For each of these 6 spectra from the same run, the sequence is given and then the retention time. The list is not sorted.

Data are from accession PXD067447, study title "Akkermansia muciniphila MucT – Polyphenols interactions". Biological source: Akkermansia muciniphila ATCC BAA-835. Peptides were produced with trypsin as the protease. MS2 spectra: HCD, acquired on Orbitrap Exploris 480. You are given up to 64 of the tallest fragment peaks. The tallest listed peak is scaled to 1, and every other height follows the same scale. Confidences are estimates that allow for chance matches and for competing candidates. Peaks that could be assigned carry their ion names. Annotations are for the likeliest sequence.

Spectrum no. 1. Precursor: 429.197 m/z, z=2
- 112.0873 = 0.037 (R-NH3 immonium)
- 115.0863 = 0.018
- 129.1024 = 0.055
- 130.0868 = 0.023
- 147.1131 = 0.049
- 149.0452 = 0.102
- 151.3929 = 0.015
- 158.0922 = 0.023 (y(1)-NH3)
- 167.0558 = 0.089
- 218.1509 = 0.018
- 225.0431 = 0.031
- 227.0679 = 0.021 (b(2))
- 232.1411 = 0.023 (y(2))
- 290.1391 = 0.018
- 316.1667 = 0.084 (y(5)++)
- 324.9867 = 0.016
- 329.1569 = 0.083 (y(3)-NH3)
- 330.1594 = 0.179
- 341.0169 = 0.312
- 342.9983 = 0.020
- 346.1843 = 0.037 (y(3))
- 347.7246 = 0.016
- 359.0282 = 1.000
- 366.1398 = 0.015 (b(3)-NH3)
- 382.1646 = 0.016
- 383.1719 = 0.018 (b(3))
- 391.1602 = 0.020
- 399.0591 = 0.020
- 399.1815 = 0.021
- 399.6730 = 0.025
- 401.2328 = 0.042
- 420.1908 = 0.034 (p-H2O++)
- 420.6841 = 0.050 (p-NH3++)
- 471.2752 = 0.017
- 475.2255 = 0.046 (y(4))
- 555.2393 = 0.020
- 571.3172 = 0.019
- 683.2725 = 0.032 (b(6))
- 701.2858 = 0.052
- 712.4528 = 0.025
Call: [Gln->pyro-Glu]-QDRENGR
Confidence: almost certain
Alternatives: none in contention
RT: 6.5 min

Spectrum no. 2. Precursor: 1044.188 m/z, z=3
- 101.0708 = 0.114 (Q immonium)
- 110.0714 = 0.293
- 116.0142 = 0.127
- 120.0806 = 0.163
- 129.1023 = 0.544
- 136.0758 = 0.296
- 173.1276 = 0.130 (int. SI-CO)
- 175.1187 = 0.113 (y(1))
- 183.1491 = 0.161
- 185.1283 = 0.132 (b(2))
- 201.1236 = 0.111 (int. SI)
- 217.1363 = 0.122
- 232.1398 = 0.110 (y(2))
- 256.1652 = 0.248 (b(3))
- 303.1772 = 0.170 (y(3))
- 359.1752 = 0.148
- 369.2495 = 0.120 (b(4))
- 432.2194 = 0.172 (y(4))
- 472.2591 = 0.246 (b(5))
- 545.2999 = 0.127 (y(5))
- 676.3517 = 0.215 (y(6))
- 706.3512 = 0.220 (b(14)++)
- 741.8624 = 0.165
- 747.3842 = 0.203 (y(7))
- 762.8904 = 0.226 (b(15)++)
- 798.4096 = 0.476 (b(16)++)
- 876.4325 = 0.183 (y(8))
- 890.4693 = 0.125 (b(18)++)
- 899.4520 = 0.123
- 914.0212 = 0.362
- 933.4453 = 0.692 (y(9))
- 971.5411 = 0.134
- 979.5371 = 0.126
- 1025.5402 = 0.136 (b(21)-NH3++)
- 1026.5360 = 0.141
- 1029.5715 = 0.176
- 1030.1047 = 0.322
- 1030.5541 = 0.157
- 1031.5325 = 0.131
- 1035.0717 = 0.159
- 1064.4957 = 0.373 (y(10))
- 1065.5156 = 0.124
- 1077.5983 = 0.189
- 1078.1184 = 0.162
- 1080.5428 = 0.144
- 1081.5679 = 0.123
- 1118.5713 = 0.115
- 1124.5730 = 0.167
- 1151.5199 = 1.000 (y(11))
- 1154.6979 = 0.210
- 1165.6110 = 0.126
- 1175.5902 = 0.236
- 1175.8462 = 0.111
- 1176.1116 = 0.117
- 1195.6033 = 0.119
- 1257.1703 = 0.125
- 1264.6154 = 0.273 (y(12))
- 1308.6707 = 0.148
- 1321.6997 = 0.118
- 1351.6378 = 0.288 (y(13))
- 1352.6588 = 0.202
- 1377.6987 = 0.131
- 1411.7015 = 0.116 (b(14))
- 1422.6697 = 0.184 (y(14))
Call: ALALCPQPDKTTGDLALASISMGEAMLEAGR
Confidence: almost certain
Alternatives: none in contention
RT: 54.2 min

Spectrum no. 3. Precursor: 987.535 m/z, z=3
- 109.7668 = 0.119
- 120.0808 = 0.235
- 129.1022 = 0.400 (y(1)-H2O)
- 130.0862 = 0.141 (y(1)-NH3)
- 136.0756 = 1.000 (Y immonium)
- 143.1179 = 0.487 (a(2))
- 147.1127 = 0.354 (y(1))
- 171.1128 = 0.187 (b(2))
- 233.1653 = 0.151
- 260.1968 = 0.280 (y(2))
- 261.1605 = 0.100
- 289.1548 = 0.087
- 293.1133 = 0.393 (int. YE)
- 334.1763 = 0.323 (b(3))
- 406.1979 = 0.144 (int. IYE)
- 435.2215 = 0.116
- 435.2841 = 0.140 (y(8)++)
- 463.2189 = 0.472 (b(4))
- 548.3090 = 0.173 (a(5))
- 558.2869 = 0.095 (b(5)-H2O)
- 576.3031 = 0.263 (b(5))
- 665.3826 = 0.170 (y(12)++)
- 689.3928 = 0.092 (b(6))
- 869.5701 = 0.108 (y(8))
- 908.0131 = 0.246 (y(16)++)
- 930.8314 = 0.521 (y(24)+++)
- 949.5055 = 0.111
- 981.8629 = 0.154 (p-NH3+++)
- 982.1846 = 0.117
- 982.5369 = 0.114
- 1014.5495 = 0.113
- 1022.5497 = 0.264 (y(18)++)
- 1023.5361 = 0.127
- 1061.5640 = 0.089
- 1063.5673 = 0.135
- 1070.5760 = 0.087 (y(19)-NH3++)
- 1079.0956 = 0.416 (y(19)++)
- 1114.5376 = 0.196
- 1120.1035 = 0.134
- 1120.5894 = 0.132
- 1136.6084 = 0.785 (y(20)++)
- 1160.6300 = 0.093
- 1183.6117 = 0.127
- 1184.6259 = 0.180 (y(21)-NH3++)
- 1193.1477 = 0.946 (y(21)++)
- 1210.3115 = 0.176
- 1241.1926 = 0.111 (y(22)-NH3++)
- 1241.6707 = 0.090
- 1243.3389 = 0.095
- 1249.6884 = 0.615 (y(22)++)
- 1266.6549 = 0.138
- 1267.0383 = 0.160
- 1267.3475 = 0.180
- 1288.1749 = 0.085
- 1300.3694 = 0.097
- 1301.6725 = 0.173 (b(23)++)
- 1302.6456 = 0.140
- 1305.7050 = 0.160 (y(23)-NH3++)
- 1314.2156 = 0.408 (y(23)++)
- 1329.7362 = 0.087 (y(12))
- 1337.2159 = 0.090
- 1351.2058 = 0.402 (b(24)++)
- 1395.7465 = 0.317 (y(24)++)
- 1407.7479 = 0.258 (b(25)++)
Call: GIYELLDINDTLRDMITDRAPSVVLK
Confidence: almost certain
Alternatives: none in contention
RT: 52.3 min

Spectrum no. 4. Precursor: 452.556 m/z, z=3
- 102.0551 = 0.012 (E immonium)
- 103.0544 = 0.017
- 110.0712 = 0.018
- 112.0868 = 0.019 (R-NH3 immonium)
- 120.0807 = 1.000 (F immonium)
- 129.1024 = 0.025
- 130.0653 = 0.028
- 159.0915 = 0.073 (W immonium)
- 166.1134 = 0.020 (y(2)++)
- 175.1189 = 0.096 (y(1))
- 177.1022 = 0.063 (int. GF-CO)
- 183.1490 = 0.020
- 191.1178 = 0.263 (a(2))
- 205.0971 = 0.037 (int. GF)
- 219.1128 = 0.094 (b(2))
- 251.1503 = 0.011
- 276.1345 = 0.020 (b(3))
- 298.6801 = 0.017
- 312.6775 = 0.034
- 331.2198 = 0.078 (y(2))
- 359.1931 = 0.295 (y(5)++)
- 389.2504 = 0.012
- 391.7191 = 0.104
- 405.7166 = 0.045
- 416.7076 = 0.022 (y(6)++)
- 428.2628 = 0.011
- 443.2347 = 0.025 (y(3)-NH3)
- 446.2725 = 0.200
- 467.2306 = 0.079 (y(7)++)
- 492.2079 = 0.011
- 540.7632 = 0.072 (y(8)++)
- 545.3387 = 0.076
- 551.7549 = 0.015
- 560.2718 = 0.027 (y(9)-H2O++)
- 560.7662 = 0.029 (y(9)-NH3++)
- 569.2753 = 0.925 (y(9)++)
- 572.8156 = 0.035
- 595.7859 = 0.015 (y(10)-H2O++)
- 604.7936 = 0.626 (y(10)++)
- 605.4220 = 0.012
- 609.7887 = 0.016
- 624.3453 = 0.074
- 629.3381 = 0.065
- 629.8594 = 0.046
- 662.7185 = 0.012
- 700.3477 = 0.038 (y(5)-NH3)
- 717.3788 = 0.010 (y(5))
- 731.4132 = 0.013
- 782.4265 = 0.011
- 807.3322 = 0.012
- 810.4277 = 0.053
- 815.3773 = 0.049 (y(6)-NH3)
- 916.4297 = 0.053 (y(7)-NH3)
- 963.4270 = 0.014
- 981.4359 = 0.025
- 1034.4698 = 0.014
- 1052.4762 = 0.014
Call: FAGFTDAWERR
Confidence: almost certain
Alternatives: none in contention
RT: 29.2 min

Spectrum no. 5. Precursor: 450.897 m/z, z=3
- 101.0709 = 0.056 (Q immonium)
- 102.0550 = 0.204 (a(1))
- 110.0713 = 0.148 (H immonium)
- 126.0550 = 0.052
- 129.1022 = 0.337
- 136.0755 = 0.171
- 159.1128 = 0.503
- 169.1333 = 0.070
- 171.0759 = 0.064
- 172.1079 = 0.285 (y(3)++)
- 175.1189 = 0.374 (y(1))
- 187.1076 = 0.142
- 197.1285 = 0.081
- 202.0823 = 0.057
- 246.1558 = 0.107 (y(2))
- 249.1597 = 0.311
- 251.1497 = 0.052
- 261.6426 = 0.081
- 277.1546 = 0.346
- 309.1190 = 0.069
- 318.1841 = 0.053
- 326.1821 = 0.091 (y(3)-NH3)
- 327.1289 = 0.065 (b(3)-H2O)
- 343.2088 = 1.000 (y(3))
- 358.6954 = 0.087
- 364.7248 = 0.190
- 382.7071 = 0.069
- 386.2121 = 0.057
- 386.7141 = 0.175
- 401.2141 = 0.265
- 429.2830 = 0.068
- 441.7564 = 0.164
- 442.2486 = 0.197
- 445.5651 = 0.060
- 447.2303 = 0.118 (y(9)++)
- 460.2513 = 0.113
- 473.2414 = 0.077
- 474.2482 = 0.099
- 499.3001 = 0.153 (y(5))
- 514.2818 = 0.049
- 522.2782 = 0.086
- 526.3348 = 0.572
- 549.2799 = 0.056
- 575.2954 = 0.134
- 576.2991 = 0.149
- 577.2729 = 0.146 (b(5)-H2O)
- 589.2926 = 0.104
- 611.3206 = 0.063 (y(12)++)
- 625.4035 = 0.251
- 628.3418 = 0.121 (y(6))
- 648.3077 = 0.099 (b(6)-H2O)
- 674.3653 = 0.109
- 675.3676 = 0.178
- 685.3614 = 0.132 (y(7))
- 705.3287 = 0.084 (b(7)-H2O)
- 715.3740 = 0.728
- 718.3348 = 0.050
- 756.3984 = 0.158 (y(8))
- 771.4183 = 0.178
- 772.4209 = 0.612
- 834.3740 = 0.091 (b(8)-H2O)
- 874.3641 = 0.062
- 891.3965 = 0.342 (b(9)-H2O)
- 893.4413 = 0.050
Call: ESQLHAGEGVPAR
Confidence: almost certain
Alternatives: none in contention
RT: 10.8 min

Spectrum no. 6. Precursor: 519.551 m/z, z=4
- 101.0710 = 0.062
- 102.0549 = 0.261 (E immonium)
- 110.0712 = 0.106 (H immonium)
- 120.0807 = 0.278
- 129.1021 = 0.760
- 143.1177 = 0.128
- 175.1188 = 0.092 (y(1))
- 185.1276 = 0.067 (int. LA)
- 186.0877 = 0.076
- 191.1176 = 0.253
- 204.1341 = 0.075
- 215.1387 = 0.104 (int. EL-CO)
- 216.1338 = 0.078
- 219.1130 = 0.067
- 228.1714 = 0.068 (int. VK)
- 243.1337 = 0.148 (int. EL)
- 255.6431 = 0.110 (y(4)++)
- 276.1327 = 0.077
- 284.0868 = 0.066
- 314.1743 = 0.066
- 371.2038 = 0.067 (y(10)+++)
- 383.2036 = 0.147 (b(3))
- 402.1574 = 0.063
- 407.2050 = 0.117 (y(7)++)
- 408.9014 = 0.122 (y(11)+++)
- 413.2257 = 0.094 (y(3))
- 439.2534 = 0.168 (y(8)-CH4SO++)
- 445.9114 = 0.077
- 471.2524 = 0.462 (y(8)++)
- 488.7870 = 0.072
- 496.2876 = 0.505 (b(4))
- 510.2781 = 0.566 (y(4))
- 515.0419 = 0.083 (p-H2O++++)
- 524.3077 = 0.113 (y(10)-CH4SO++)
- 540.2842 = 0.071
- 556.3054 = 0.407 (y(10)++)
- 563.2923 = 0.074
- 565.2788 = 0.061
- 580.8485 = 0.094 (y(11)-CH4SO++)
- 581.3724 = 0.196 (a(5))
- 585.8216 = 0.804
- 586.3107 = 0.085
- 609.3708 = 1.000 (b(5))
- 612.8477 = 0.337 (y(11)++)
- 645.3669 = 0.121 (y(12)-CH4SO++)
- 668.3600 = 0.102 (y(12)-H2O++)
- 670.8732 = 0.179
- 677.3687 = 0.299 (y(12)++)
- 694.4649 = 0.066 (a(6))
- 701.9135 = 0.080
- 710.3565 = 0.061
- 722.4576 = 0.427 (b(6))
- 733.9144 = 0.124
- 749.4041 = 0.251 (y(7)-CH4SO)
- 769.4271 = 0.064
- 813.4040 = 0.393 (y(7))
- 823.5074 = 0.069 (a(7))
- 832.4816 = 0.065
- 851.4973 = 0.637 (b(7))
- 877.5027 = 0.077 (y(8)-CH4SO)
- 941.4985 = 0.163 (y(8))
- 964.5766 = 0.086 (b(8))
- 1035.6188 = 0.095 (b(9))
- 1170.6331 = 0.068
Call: RPELLLELAVKGM[Oxidation]VPHTR
Confidence: almost certain
Alternatives: none in contention
RT: 30.0 min